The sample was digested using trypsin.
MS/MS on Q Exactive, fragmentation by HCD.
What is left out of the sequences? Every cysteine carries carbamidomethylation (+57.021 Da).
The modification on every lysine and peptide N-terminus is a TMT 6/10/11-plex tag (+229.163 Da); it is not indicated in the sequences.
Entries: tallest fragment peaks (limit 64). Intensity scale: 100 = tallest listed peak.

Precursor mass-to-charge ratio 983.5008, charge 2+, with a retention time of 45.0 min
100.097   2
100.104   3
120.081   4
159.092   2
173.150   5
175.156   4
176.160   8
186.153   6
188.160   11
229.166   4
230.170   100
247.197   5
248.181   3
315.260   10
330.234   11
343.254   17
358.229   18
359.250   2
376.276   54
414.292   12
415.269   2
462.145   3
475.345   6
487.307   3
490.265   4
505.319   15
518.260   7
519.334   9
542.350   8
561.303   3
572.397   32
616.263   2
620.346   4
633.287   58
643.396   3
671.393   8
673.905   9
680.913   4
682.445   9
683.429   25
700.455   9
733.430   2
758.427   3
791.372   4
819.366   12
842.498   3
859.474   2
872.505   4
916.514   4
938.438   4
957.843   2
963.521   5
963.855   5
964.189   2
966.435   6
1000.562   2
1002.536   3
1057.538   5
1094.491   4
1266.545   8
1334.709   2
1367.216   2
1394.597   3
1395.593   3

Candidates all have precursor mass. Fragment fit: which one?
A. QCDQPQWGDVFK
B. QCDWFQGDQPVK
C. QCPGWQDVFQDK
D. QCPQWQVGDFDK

Select B (QCDWFQGDQPVK).

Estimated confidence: 99%
Matched peaks: 230.170 tag ion, 633.287 b_3, 376.276 y_1, 572.397 y_3, 683.429 y_4-NH3, 358.229 b_1, 819.366 b_4, 330.234 a_1, 682.445 y_4-H2O, 700.455 y_4, 1266.545 b_8, 518.260 b_2, 966.435 b_5, 475.345 y_2, 872.505 y_6, 791.372 a_4, 1094.491 b_6, 490.265 a_2, 120.081 F immonium, 938.438 a_5, 1394.597 b_9, 1395.593 b_9 iso1, 462.145 internal-CDW, 616.263 b_3-NH3, 159.092 W immonium, 1000.562 y_7, 359.250 y_1-NH3